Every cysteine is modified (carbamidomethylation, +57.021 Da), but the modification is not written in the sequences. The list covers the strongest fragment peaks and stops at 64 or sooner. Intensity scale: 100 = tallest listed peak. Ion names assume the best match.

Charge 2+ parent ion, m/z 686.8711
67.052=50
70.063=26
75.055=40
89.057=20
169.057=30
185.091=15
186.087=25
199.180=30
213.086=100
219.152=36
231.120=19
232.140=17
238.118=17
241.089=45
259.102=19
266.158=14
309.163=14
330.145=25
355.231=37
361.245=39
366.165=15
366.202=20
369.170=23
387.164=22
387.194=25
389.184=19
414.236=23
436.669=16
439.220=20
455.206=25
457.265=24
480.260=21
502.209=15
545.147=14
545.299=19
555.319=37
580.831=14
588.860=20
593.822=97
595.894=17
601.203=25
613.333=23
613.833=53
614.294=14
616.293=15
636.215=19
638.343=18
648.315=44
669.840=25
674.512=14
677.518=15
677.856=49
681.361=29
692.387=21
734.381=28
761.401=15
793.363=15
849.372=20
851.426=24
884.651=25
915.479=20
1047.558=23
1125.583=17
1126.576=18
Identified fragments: 361.25 (y3 +LTK), 555.32 (y5 +GH), 692.39 (y6 +H), 1047.56 (y10), 580.83 (y11²⁺ +I), 638.34 (y12²⁺ +D), 213.09 (b2 +PD), 681.36 (b7), 1125.58 (b11), 480.26 (y9-NH3²⁺), 185.09 (a2), 677.86 (parent-H2O²⁺), 70.06 (imm. P)
Ranked matches:
- PDIAQGVHGHLTK [very high, 98%]
Chemical formula: C60H97N19O18; Theoretical neutral mass: 1371.7259 Da; Intensity explained: 24%; Backbone bonds with an ion: 7 of 12; Observed mass: 1371.728 Da; Cleavage: one end was not made by the enzyme

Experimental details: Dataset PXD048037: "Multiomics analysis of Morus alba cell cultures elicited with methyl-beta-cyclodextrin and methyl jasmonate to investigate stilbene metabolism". Source species: Morus alba. Peptides were produced with trypsin as the protease. Spectra from 6550 iFunnel Q-TOF LC/MS, fragmentation method CID.